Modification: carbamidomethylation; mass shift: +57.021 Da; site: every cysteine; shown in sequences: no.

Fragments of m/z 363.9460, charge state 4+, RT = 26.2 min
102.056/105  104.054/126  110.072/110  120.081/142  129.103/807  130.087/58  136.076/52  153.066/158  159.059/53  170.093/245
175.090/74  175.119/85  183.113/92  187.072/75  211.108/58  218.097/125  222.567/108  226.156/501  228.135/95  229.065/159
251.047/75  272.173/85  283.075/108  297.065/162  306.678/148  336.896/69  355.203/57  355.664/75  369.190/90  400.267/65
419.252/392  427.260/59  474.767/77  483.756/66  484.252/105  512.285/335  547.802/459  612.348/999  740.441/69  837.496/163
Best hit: INMAGEPKPDRPK
Probability: 99%
Modifications: none | Formula: C62H105N19O19S | Monoisotopic mass: 1451.7555 Da | Matched intensity: 67% | Cleavages seen: 7 of 12 | Observed mass: 1451.755 Da | Order not shown by the fragments: I1-N2, G5-E6, P9-D10, R11-K13
Peak annotations: {"imm. E": 102.06, "imm. M": 104.05, "y1-H2O": 129.10, "y1-NH3": 130.09, "internal GE": 187.07, "b2-NH3": 211.11, "y2-H2O": 226.16, "b2": 228.14, "y5 2+": 306.68, "internal PDR": 369.19, "y3": 400.27, "y7 2+": 419.25, "y8-H2O 2+": 474.77, "y9 2+": 512.29, "y10 2+": 547.80, "y5": 612.35, "y6": 740.44, "y7": 837.50}

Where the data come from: The sample analysed here came from Homo sapiens. Sample conditions: material: bladder tissue; method: LC-MS/MS, Q Exactive HF. How were the ions fragmented? By HCD.